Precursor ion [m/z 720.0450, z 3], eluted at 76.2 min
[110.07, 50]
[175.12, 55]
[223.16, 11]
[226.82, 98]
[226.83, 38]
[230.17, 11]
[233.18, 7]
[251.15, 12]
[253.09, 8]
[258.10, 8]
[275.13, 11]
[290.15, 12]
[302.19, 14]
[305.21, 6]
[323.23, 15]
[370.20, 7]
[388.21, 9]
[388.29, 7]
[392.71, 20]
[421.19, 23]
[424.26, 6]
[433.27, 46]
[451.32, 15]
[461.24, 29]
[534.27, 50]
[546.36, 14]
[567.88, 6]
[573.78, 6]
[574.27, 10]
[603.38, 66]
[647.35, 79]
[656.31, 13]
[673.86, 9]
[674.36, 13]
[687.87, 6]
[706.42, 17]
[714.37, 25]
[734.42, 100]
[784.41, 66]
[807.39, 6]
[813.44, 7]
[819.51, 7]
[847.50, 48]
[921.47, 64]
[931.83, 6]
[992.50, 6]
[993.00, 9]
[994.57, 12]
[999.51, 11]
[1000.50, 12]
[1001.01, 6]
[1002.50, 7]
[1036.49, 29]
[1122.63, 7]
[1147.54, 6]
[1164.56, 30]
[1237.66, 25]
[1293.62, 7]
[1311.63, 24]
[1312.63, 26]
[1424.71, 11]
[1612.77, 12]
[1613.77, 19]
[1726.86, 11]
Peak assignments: b4 at 734.42, y5 at 647.35, b3 at 603.38, y6 at 784.41, y7 at 921.47, y1 at 175.12, y4 at 534.27, immonium H at 110.07, b5 at 847.50, b1 at 433.27, y9 at 1164.56, y7 2+ at 461.24, y8 at 1036.49, y10 isotope at 1312.63, b8 at 1237.66, precursor-NH3 3+ at 714.37, y10 at 1311.63, y3 at 421.19, y6 2+ at 392.71, y13 isotope at 1613.77, a4 at 706.42, b2 at 546.36, y10 2+ at 656.31, y2 at 290.15, y13 at 1612.77, b6 at 994.57, internal HL at 251.15, internal HH at 275.13, y11 at 1424.71, internal HL-CO at 223.16, y9-NH3 2+ at 574.27, b14 2+ isotope at 993.00, internal HHL at 388.21, internal DH at 253.09, b7 at 1122.63, a5 at 819.51, y10-H2O at 1293.62, b14 2+ at 992.50, y9-H2O 2+ at 573.78, y9-NH3 at 1147.54, b9 2+ at 687.87, cleaved tag at 305.21
Interpretation: [TMTpro]-QIGMIFQDHHLLMDR
Chance of being right: 99%
Mods: a TMTpro tag on the N-terminus | Calculated monoisotopic mass: 2157.1148 Da | Backbone bonds with an ion: 14 of 14 | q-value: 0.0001 | Neutral mass: 2157.113 Da | Order not shown by the fragments: none

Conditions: Digested with trypsin. Measurements were performed with Orbitrap Fusion Lumos as the instrument.